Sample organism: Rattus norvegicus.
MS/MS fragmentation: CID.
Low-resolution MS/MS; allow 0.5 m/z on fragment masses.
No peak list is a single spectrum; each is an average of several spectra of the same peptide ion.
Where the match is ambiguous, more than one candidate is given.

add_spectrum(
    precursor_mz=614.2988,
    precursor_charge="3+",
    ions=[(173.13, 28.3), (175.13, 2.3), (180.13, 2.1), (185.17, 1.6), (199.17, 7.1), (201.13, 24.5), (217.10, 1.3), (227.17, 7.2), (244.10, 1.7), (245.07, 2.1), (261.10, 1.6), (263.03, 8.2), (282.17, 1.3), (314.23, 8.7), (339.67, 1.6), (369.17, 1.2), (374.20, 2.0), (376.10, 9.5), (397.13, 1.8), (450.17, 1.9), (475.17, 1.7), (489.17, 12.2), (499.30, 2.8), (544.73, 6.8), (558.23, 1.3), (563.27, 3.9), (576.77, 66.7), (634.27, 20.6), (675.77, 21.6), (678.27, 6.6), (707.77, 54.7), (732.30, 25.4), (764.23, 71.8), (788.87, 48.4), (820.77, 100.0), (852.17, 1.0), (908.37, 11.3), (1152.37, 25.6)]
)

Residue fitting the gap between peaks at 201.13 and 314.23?
Peak-to-peak difference 113.10; matches leucine or isoleucine (L/I), residue mass 113.08.

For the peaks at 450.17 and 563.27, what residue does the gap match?
Peak-to-peak difference 113.10; matches leucine or isoleucine (L/I), residue mass 113.08.

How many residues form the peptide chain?
The peptide has 15 residues.

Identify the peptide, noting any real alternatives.
TVILM(ox)DPFDDDLM(ox)KR, 99%

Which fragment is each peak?
173.13 a2, 175.13 y1, 201.13 b2, 314.23 b3, 450.17 y3, 563.27 y4, 576.77 y9(2+), 634.27 y10(2+), 678.27 y5, 707.77 y11(2+), 764.23 y12(2+), 820.77 y13(2+), 908.37 y7, 1152.37 y9

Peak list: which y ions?
y1, y3, y4, y5, y7, y9, y10, y11, y12 and y13.

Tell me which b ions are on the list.
b2 and b3.

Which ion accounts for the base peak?
The signal at m/z 820.77 corresponds to y13(2+), namely the last 13 residues (ILMDPFDDDLMKR), charge 2+.